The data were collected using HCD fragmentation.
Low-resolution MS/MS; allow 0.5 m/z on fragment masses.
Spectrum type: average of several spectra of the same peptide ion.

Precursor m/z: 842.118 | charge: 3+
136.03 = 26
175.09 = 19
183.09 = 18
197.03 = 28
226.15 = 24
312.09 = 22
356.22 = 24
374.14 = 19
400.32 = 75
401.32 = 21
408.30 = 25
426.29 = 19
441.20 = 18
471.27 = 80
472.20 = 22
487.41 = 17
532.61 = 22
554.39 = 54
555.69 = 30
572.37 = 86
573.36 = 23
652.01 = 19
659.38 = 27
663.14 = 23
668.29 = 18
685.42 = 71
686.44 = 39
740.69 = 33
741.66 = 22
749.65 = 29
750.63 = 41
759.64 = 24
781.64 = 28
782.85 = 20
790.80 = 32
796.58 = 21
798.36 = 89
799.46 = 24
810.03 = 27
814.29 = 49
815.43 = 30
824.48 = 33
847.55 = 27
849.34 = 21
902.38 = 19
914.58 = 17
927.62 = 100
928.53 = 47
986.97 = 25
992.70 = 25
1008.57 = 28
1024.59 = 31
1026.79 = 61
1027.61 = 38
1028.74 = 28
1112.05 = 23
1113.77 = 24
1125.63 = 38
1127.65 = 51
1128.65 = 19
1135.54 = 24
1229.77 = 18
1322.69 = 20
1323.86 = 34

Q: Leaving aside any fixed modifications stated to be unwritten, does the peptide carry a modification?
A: No reportable modification.

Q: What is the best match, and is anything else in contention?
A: QPYPLSQPLTSGQTVEIITAPGAR (0.98)

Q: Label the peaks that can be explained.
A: 136.03 Y immonium, 175.09 y1, 226.15 b2, 400.32 y4, 401.32 y4 isotope, 471.27 y5, 472.20 y5 isotope, 572.37 y6, 573.36 y6 isotope, 685.42 y7, 927.62 y9, 928.53 y9 isotope, 1008.57 y10-H2O, 1024.59 b9, 1026.79 y10, 1112.05 b21^2+, 1125.63 b10, 1127.65 y11, 1128.65 y11 isotope